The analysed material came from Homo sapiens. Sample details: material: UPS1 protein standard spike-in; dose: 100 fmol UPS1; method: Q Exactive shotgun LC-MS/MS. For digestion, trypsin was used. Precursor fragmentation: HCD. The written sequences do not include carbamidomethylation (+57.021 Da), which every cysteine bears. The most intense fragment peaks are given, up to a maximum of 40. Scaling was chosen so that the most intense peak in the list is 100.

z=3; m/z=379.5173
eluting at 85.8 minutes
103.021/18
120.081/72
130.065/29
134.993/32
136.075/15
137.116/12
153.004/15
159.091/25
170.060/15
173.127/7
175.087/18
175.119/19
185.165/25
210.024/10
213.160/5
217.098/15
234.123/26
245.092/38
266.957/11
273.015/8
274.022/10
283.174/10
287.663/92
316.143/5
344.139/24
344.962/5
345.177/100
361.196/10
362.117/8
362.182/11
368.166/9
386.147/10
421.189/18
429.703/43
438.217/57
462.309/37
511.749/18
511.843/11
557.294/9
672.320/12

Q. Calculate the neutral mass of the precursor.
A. Taking the proton mass 1.00728 off the m/z and then multiplying by 3 gives 1135.530 Da.

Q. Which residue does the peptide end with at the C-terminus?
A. Arginine [R].

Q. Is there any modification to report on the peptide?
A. Yes, the peptide has deamidation on N4.

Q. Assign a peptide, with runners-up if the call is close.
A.
* NFWN(deam)GRWR (confident, 99%)

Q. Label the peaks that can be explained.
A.
120.081,imm F
159.091,imm W
175.119,y1
234.123,a2
245.092,b2-NH3
287.663,y4++
345.177,y5++
361.196,y2
429.703,y6-NH3++
438.217,y6++
511.749,y7++
557.294,y4-NH3
672.320,y5-NH3

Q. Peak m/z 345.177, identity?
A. m/z 345.177, ion y5++, the last 5 residues (NGRWR), charge 2+.

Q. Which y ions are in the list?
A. y1, y2, y4, y5, y6 and y7.